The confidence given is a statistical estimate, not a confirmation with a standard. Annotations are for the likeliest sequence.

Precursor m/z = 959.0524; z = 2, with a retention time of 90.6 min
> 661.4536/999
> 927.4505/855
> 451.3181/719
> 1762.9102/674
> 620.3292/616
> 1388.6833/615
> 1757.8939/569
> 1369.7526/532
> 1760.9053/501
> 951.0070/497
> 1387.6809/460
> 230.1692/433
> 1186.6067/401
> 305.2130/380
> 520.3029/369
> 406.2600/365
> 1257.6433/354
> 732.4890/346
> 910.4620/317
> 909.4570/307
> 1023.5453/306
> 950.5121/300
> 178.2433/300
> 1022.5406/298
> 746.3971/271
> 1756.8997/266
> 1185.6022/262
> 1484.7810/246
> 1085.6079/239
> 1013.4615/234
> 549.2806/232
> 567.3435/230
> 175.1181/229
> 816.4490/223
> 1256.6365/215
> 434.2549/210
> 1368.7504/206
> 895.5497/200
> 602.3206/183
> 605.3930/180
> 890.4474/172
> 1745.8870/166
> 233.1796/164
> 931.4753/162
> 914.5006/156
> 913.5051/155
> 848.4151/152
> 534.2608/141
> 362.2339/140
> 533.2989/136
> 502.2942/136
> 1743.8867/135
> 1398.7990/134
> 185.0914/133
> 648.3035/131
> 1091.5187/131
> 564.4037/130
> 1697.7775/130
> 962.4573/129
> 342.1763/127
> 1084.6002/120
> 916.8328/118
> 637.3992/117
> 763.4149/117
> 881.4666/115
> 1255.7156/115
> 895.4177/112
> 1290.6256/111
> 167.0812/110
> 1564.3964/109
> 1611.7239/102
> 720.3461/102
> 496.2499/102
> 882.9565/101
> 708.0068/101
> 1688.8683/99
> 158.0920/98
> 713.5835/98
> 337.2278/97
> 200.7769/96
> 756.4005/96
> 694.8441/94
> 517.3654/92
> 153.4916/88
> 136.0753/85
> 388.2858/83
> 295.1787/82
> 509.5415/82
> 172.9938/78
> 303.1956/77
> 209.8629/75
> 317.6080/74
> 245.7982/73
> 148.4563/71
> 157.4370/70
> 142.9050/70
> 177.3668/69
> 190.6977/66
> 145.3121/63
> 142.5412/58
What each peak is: y1 +K[+304.2071] 451.3181, y2 +L 564.4037, y3 +P 661.4536, y4 +A 732.4890, y5 +Y 895.5497, b1 +[+304.2071]-T 406.2600, b2 +N 520.3029, b4 +PE 746.3971, b5 +Y 909.4570, b6 +I 1022.5406, b7 +Y 1185.6022, b8 +A 1256.6365, b2-H2O 502.2942, a5 881.4666, imm. Y 136.0753, cleaved tag 305.2130, b5 13C 910.4620, b6 13C 1023.5453
Candidates: {"[+304.2071]-TNPEYIYAPLK[+304.2071]": "99%"}
Mods: a TMTpro tag on the N-terminus and a TMTpro tag on K11
Elemental formula: C78[13C]14H143N15[15N]4O24
Calculated monoisotopic mass: 1916.0904 Da
Precursor mass error: -0.1 ppm
Intensity explained: 27%
Bonds covered: 9 of 10
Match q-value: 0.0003
Measured neutral mass: 1916.090 Da
Stretches of unproven order: P3-E4

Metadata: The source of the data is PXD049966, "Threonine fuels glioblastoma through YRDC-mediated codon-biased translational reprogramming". The sample material stems from Homo sapiens. Conditions of this sample: strain: GSC456; material: glioblastoma stem cells; health: glioblastoma; fraction: 04. Peptides were generated by digestion with trypsin. Acquisition: HCD on Orbitrap Fusion Lumos.